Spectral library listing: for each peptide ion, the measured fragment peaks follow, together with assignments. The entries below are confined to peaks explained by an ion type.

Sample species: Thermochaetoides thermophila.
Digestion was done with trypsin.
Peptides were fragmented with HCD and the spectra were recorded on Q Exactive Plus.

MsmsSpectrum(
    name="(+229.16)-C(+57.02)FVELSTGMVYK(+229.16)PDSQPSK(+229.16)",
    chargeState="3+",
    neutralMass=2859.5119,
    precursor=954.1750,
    masses=np.array([1516.730, 1507.849, 1254.602, 1236.168, 1162.629, 1151.082, 1123.562, 1113.095, 1105.559, 1087.056, 1066.534, 1048.579, 1043.540, 992.536, 992.033, 987.529, 965.500, 948.174, 937.501, 897.995, 890.477, 878.462, 803.961, 775.450, 765.379, 754.430, 688.420, 672.897, 636.336, 608.343, 560.359, 537.269, 509.274, 390.200, 376.275, 362.205, 230.170, 136.075]),
    heights=np.array([7.3, 6.9, 12.7, 12.0, 6.6, 16.2, 10.8, 15.1, 4.2, 5.3, 4.7, 14.7, 36.2, 16.5, 11.6, 100.0, 11.7, 15.8, 68.1, 9.1, 6.2, 21.7, 7.9, 52.1, 37.1, 15.8, 3.9, 12.8, 17.9, 4.1, 58.4, 18.5, 4.1, 21.7, 14.7, 8.8, 60.2, 4.5]),
    annotation=["b11", "y9", "b9", "y18^2", "y17^2", "b16^2", "b8", "y16^2", "b8-H2O", "b15^2", "b7", "y15^2", "b14^2", "y14^2 M+1", "y14^2", "y7", "b6", "parent-H2O^3", "b12^2", "y12^2", "y6", "b5", "y10^2", "y5", "b4", "y9^2", "y4", "y8^2", "b3", "a3", "y3", "b2", "a2", "b1", "y1", "a1", "intact tag", "Y immonium"]
)
Estimated confidence: almost certain, 99%

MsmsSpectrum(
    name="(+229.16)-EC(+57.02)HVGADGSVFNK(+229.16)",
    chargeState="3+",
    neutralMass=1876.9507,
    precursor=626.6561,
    masses=np.array([1142.512, 1124.491, 1123.593, 1066.580, 1055.470, 998.453, 995.534, 883.427, 880.507, 823.487, 812.392, 755.369, 736.454, 727.374, 656.301, 637.386, 628.306, 621.288, 620.985, 620.361, 612.287, 571.757, 562.752, 528.241, 519.242, 499.731, 491.250, 490.317, 473.291, 442.217, 406.698, 378.188, 376.274, 359.212, 328.654, 230.170, 120.080, 110.071]),
    heights=np.array([3.5, 2.9, 20.0, 4.9, 2.8, 5.4, 14.0, 3.5, 21.8, 10.6, 5.5, 14.7, 22.9, 3.4, 62.8, 100.0, 13.3, 4.2, 3.1, 5.9, 12.1, 30.9, 68.1, 29.0, 21.2, 33.1, 2.7, 50.4, 5.1, 13.7, 34.2, 14.5, 29.2, 4.7, 45.2, 25.6, 7.7, 11.0]),
    annotation=["b9", "b9-H2O", "y9", "y8", "b8", "b7", "y7", "b6", "y6", "y5", "b5", "b4", "y4", "a4", "b3", "y3", "a3", "b10^2", "parent-NH3^3", "y3-NH3", "b10-H2O^2", "b9^2", "b9-H2O^2", "b8^2", "b2", "b7^2", "a2", "y2", "y2-NH3", "b6^2", "b5^2", "b4^2", "y1", "b1", "b3^2", "intact tag", "F immonium", "H immonium"]
)
Estimated confidence: almost certain, 99%